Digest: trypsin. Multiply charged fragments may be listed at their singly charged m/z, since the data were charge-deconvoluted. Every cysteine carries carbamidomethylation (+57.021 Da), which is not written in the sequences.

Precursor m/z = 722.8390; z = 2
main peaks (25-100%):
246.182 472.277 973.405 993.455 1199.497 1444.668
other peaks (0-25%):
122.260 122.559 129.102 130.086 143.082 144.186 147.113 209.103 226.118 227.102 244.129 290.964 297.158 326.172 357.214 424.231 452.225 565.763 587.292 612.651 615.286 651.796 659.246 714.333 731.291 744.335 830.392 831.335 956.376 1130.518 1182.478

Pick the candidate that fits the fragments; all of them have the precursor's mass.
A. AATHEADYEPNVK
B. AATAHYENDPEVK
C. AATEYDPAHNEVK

Option B.

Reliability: very high, 99%
Ion assignments: 129.102 y1-H2O, 130.086 y1-NH3, 143.082 b2, 147.113 y1, 209.103 internal-AH, 226.118 b3-H2O, 227.102 internal-PE, 244.129 b3, 246.182 y2, 297.158 b4-H2O, 326.172 internal-PEV, 357.214 y3-H2O, 424.231 a5, 452.225 b5, 472.277 y4, 565.763 y9(2+), 587.292 a6, 615.286 b6, 651.796 y11(2+), 714.333 p-NH3(2+), 744.335 b7, 830.392 y7, 956.376 b9-NH3, 973.405 b9, 993.455 y8, 1130.518 y9, 1182.478 b11-NH3, 1199.497 b11, 1444.668 p